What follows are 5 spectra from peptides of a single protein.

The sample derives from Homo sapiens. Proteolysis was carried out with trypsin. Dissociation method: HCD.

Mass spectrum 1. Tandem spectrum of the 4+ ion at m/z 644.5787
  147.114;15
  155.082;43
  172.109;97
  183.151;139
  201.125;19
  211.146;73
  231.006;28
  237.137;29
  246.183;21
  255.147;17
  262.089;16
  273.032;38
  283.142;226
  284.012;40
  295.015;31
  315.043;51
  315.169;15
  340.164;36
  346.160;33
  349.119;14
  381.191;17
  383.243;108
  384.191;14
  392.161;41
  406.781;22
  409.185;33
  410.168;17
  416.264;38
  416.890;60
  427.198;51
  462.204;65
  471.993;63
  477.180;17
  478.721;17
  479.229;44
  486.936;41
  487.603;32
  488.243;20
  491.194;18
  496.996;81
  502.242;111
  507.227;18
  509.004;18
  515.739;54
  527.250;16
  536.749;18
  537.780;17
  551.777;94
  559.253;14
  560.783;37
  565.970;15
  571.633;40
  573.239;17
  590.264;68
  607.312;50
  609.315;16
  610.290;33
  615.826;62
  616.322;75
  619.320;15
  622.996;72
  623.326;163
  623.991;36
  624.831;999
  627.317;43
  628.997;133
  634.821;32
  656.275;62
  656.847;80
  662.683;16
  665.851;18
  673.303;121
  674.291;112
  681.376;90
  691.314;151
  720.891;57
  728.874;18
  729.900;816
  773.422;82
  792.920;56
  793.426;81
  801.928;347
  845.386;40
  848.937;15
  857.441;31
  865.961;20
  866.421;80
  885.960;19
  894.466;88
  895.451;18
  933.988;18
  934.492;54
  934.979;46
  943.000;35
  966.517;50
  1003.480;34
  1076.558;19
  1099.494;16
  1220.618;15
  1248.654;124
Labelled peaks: {"y1 +K": 147.114, "y2 +V": 246.183, "y3 +H": 383.243, "y8": 966.517, "y11 +PGQ": 1248.654, "y11(2+)": 624.831, "y11(3+)": 416.890, "y12(2+) +L": 681.376, "y13(2+) +P": 729.900, "y13(3+)": 486.936, "y14(2+) +S": 773.422, "y15(2+) +G": 801.928, "y16(2+) +Q": 865.961, "y17(2+) +G": 894.466, "y18(2+) +P": 943.000, "y18(3+)": 628.997, "y19(3+) +T": 662.683, "b2 +LS": 201.125, "b3 +N": 315.169, "b4 +M(ox)": 462.204, "b5 +Q": 590.264, "b6 +T": 691.314, "b8 +PG": 845.386, "y9-H2O": 1076.558, "y11-H2O(2+)": 615.826, "y11-NH3(2+)": 616.322, "y13-H2O(2+)": 720.891, "y15-H2O(2+)": 792.920, "y16-NH3(2+)": 857.441, "y17-NH3(2+)": 885.960, "y18-H2O(2+)": 933.988, "b5-NH3": 573.239, "b6-CH4SO": 627.317, "b6-H2O": 673.303, "b6-NH3": 674.291, "b11-H2O": 1099.494, "internal-PG": 155.082, "internal-PL-CO": 183.151, "internal-PL": 211.146, "internal-HV": 237.137, "internal-NM(ox)": 262.089, "internal-PGQ": 283.142, "internal-PGQG": 340.164, "internal-SNM(ox)": 349.119, "internal-QTPG": 384.191, "internal-PGQGS": 427.198, "internal-SNM(ox)Q": 477.180, "internal-NM(ox)QT": 491.194, "y15-H2O(2+)+i": 793.426}
Peptide call: LSNM(ox)QTPGQGSPLPGQPRSQDHVK
Chance of being right: 99%

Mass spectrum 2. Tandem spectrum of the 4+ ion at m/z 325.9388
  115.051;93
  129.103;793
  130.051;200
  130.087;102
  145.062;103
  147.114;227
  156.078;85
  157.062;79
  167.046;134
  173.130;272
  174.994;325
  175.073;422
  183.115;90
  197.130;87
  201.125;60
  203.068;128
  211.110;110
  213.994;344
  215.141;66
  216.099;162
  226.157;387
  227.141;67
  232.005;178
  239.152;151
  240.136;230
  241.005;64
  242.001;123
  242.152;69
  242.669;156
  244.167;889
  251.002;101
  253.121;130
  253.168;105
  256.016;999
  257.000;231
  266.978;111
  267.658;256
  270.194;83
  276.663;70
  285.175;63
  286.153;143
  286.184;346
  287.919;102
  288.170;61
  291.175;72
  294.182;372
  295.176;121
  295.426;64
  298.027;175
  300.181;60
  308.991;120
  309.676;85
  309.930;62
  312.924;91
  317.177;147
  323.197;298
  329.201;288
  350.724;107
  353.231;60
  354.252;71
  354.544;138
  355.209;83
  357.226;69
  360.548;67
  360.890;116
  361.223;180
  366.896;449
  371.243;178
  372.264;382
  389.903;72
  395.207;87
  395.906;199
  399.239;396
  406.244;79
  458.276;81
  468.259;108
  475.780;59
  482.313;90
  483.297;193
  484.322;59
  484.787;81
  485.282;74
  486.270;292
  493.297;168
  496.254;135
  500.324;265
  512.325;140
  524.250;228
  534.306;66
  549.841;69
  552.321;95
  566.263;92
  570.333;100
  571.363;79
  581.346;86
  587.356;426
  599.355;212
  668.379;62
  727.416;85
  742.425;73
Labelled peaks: {"y1 +K": 147.114, "y2 +P": 244.167, "y3 +K": 372.264, "y4 +Q": 500.324, "y5 +S": 587.356, "y5(2+)": 294.182, "y6(2+) +L": 350.724, "y8(2+) +RE": 493.297, "y8(3+)": 329.201, "y9(2+) +L": 549.841, "y9(3+)": 366.896, "y10(3+) +S": 395.906, "b2 +DS": 203.068, "y1-H2O": 129.103, "y1-NH3": 130.087, "y2-H2O": 226.157, "y2-NH3": 227.141, "y3-H2O": 354.252, "y4-H2O": 482.313, "y4-NH3": 483.297, "y4-NH3(2+)": 242.152, "y5-NH3": 570.333, "y5-H2O(2+)": 285.175, "y7-H2O(2+)": 406.244, "y8-NH3(2+)": 484.787, "a2": 175.073, "internal-SLR": 357.226, "internal-LRE": 399.239, "internal-SLRE": 486.270, "internal-LREL": 512.325}
Peptide call: DSLRELSQKPK
Chance of being right: 99%

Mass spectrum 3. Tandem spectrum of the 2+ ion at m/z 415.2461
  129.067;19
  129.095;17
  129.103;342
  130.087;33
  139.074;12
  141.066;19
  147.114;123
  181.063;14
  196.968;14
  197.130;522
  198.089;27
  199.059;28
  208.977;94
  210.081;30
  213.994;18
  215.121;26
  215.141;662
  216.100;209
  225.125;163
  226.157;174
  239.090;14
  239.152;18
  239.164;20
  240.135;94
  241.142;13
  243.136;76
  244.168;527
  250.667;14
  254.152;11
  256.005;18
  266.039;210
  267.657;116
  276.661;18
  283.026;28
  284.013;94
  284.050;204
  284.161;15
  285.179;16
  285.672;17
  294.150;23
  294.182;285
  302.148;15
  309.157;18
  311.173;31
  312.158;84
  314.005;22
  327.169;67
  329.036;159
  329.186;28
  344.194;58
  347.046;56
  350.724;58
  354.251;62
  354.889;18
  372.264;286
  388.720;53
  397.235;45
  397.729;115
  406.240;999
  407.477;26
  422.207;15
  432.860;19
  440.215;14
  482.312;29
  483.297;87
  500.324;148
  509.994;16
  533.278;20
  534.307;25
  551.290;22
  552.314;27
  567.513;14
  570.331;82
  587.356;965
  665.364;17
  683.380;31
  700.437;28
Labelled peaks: {"y1 +K": 147.114, "y2 +P": 244.168, "y3 +K": 372.264, "y4 +Q": 500.324, "y4(2+)": 250.667, "y5 +S": 587.356, "y5(2+)": 294.182, "y6 +L": 700.437, "y6(2+)": 350.724, "b2 +EL": 243.136, "b6": 683.380, "y1-H2O": 129.103, "y1-NH3": 130.087, "y2-H2O": 226.157, "y3-H2O": 354.251, "y4-H2O": 482.312, "y4-NH3": 483.297, "y5-NH3": 570.331, "y5-H2O(2+)": 285.179, "b2-H2O": 225.125, "b3-H2O": 312.158, "b4-H2O": 440.215, "b6-H2O": 665.364, "a2": 215.141, "p-H2O(2+)": 406.240, "internal-SQ-H2O": 198.089, "internal-SQ": 216.100, "internal-LSQ-H2O": 311.173, "internal-LSQ": 329.186, "internal-SQK": 344.194}
Peptide call: ELSQKPK
Chance of being right: 99%

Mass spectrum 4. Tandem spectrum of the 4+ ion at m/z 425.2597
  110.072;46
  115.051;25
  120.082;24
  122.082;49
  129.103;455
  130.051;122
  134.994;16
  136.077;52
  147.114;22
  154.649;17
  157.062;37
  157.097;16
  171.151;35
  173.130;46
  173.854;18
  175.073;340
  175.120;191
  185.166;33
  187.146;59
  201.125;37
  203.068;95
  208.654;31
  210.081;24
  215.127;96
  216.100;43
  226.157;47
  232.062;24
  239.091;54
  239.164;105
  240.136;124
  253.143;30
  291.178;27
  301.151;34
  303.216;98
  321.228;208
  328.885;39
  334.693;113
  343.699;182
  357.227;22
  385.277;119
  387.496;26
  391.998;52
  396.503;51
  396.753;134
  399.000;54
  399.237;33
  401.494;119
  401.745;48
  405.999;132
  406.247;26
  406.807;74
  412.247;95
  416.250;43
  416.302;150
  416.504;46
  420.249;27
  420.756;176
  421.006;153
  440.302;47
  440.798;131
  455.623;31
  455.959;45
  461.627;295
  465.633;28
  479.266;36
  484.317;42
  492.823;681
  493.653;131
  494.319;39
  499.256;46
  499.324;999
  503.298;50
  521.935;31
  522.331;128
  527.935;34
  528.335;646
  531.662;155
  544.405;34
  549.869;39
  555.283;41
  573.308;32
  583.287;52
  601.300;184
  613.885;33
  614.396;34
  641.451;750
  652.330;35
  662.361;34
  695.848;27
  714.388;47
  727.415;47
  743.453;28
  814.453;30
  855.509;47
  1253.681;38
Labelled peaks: {"y1 +R": 175.120, "y2 +K": 303.216, "y3 +L": 416.302, "y3(2+)": 208.654, "y5 +PK": 641.451, "y5(2+)": 321.228, "y6(2+) +K": 385.277, "y8(2+) +SQ": 492.823, "y8(3+)": 328.885, "y10(2+) +EL": 613.885, "y11(3+) +R": 461.627, "y12(3+) +L": 499.324, "y13(3+) +S": 528.335, "y13(4+)": 396.503, "b2 +DS": 203.068, "b5 +LRE": 601.300, "b5(2+)": 301.151, "b6 +L": 714.388, "y7-NH3(2+)": 440.798, "b5-H2O": 583.287, "a2": 175.073, "a5": 573.308, "p-H2O(4+)": 420.756, "p-NH3(4+)": 421.006, "internal-SL-CO": 173.130, "internal-SL": 201.125, "internal-SQ": 216.100, "internal-KP": 226.157, "internal-SLR": 357.227, "internal-LRE": 399.237}
Peptide call: DSLRELSQKPKLKR
Chance of being right: 99%

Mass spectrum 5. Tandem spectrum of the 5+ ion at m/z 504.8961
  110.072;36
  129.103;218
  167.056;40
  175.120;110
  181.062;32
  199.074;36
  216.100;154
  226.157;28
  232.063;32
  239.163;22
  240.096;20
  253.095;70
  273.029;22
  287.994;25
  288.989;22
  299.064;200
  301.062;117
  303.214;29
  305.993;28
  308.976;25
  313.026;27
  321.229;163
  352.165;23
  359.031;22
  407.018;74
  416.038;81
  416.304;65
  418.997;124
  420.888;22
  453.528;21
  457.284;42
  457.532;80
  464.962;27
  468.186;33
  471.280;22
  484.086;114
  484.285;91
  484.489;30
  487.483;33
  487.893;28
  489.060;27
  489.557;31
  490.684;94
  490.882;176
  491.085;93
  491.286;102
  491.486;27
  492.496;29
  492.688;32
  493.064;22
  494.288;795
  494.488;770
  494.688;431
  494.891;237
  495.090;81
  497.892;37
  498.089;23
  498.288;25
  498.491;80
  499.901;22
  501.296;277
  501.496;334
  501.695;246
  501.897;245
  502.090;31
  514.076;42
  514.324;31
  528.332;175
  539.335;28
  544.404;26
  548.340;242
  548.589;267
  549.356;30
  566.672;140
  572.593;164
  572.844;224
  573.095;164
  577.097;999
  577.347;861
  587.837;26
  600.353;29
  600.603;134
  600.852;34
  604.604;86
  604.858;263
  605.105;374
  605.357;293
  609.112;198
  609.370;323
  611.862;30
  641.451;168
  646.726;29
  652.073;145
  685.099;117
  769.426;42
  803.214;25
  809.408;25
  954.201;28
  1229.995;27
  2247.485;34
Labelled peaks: {"y1 +R": 175.120, "y2 +K": 303.214, "y3 +L": 416.304, "y4 +K": 544.404, "y5 +P": 641.451, "y5(2+)": 321.229, "y9(2+)": 549.356, "y13(3+)": 528.332, "y14(3+) +D": 566.672, "y15(3+) +K": 609.370, "y16(3+) +K": 652.073, "y17(3+) +V": 685.099, "b2 +SQ": 216.100, "b4 +DH": 468.186, "b2-NH3": 199.074, "p-H2O(5+)": 501.296, "p-NH3(5+)": 501.496, "immonium H": 110.072, "p-NH3(5+)+i": 501.695, "p-NH3(5+)+2i": 501.897}
Peptide call: SQDHVKKDSLRELSQKPKLKR
Chance of being right: 99%

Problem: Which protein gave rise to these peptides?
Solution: CHD1 helical C-terminal domain containing protein 1 (CHCT1, Q86WR6).

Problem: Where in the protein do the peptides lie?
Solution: LSNMQTPGQGSPLPGQPRSQDHVK (184-207), SQDHVKKDSLRELSQKPKLKR (202-222), DSLRELSQKPK (209-219), DSLRELSQKPKLKR (209-222), ELSQKPK (213-219).

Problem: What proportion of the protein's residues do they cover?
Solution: Residue count: 39 covered of 236 total (17%).